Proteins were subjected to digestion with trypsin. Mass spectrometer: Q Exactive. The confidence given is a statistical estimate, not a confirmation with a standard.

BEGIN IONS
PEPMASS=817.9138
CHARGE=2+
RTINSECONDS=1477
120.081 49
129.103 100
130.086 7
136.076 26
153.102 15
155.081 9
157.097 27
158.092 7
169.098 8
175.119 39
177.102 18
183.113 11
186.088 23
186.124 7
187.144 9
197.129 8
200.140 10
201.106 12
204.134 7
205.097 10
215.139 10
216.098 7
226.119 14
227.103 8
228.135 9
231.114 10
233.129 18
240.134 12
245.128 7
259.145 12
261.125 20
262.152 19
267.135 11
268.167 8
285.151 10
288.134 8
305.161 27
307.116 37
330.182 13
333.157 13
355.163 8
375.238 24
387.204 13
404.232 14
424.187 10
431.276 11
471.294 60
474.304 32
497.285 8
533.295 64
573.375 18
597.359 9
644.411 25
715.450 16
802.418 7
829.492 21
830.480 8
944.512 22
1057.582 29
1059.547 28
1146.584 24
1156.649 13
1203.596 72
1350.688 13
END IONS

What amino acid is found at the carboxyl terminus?
Arginine, written R.

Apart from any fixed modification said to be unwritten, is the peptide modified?
No, none.

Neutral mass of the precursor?
First m/z − 1.00728, then × 2: 1633.813 Da.

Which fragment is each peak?
120.081 immonium F, 129.103 a2, 157.097 b2, 158.092 y1-NH3, 175.119 y1, 177.102 internal-GF-CO, 186.088 internal-NA, 200.140 a3, 205.097 internal-GF, 228.135 b3, 245.128 y2-NH3, 262.152 y2, 285.151 b4, 333.157 internal-GAGF, 375.238 y3, 474.304 y4, 573.375 y5, 644.411 y6, 715.450 y7, 829.492 y8, 944.512 y9, 1059.547 y10, 1146.584 y11, 1203.596 y12, 1350.688 y13

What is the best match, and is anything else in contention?
VGAGFGSDDNAAVVLSR (99%)

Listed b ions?
b2, b3 and b4.